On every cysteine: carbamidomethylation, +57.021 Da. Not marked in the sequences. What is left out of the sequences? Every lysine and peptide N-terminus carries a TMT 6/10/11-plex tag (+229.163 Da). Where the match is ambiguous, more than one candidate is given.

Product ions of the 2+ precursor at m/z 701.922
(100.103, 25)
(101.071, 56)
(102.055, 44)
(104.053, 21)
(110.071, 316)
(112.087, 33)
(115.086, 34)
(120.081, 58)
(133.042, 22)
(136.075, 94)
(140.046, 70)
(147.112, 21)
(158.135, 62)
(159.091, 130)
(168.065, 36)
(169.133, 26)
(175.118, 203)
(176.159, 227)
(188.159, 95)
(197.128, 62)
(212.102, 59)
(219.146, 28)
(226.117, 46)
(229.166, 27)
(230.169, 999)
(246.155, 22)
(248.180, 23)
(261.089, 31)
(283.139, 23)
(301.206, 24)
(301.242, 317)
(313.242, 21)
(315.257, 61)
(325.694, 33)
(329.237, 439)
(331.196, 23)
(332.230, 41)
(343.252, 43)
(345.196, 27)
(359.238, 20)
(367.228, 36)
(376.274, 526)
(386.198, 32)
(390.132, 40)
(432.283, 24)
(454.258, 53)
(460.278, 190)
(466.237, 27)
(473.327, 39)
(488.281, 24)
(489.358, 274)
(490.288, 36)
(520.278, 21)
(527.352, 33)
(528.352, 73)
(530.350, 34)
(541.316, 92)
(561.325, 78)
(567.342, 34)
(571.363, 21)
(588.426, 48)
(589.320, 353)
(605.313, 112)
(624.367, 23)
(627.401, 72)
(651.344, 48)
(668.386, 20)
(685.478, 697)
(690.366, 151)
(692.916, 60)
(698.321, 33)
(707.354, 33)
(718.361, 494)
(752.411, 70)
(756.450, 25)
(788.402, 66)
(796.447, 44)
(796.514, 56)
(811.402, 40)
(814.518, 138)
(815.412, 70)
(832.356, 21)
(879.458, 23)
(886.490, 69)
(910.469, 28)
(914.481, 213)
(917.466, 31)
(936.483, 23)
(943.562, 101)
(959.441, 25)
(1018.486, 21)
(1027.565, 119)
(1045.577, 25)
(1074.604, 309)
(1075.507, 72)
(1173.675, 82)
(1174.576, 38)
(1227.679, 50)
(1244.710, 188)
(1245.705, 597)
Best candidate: VMEEPVIK (near certain, 99%)
Calculated monoisotopic mass: 1401.8307 Da
Intensity explained: 58%
Cleavages seen: 7 of 7
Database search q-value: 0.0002
Source protein: NADP-dependent oxidoreductase domain-containing protein (NEMVEDRAFT_v1g190239, A7SIT3)
Peak assignments: 230.169: tag ion, 685.478: y4, 376.274: y1, 718.361: b4, 329.237: b1, 589.320: b3, 301.242: a1, 1074.604: y7, 489.358: y2, 914.481: b6, 460.278: b2, 690.366: a4, 814.518: y5, 1027.565: b7, 943.562: y6, 561.325: a3, 815.412: b5, 886.490: a6, 197.128: int(PV), 692.916: precursor-H2O 2+, 796.514: y5-H2O, 588.426: y3, 102.055: Imm-E, 390.132: int(MEE), 261.089: int(ME), 169.133: int(PV-CO), 432.283: a2, 104.053: Imm-M

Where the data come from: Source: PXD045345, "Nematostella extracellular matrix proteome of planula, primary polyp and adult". The sample was prepared from Nematostella vectensis. Recorded for this sample: material: decellularized mesoglea (extracellular matrix). Enzyme used for proteolysis: trypsin. The spectra were recorded on Q Exactive.